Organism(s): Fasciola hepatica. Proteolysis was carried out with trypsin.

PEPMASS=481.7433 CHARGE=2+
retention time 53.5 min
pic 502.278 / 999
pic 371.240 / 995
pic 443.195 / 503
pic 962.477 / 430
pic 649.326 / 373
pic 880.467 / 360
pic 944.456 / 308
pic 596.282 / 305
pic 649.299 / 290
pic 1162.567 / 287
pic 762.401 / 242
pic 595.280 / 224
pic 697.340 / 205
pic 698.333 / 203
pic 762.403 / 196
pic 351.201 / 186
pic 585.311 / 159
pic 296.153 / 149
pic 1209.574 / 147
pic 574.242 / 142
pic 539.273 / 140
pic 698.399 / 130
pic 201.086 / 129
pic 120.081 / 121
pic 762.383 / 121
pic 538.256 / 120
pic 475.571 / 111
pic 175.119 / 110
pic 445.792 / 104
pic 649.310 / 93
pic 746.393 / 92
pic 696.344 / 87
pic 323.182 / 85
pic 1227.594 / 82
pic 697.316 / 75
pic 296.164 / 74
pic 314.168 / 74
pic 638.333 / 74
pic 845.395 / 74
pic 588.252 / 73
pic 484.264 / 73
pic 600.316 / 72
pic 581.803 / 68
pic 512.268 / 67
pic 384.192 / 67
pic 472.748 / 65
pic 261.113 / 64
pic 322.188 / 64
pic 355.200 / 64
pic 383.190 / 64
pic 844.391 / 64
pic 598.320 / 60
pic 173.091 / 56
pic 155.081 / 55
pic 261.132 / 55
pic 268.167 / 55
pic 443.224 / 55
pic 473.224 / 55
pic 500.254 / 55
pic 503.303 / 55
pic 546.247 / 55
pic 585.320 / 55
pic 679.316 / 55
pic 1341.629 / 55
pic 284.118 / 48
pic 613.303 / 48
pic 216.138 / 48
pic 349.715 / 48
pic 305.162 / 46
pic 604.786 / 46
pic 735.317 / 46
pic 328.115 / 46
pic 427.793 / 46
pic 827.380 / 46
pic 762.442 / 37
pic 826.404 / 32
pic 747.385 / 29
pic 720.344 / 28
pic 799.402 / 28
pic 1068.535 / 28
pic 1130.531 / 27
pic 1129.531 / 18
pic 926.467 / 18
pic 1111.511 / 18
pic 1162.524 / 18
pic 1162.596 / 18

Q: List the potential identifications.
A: EALM(ox)MPVR (firm, 99%)

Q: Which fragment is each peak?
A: 175.119 is y1, 371.240 is y3, 502.278 is y4, 649.310 is y5, 762.401 is y6, 201.086 is b2, 314.168 is b3, 484.264 is y4-H2O, 585.311 is y5-CH4SO, 698.399 is y6-CH4SO, 296.164 is b3-H2O, 443.195 is b4-H2O, 574.242 is b5-H2O, 173.091 is a2, 473.224 is precursor-NH3++, 962.477 is precursor

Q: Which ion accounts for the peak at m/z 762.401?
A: Peak at m/z 762.401, assigned y6: the last 6 residues (LMMPVR), charge 1+.

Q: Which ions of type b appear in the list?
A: b2 and b3.